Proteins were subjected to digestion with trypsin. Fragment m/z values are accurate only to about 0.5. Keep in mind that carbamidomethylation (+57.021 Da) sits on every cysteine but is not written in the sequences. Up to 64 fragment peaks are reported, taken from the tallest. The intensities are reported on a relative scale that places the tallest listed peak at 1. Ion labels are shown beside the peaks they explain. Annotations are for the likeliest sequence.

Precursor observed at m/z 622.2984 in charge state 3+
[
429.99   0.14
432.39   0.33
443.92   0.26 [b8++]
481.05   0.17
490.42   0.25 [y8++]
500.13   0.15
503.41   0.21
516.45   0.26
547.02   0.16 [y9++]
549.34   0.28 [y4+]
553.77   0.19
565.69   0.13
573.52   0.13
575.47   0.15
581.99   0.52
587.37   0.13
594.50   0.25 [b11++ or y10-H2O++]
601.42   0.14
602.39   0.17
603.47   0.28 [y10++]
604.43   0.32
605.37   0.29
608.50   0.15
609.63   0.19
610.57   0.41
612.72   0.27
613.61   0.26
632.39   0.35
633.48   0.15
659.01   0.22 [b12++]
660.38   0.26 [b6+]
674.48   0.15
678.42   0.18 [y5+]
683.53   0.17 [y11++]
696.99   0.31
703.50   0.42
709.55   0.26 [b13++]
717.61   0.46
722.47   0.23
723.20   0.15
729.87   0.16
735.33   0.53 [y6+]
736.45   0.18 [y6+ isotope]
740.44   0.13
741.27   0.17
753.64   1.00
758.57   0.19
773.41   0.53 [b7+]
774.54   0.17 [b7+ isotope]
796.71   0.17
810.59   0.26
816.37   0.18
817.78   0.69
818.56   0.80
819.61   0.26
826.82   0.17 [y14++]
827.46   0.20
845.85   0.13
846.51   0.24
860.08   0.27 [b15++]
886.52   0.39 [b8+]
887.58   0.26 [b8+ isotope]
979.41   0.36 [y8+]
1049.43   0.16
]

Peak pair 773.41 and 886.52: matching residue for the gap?
The distance between the peaks is 113.11, which fits the residue mass of leucine or isoleucine (L/I), 113.08.

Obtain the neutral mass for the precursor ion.
From (m/z − 1.00728) × 3 we get 1863.873 Da.

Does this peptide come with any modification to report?
No modifications to list.

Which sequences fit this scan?
VLGVMCLIDEGETDWK
Match probability: 0.99

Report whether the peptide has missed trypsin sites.
No missed sites.

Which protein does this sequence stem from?
Inorganic pyrophosphatase (A0A8W8LLH0), residues 590 to 605; it is shared, with other genes numbering 2.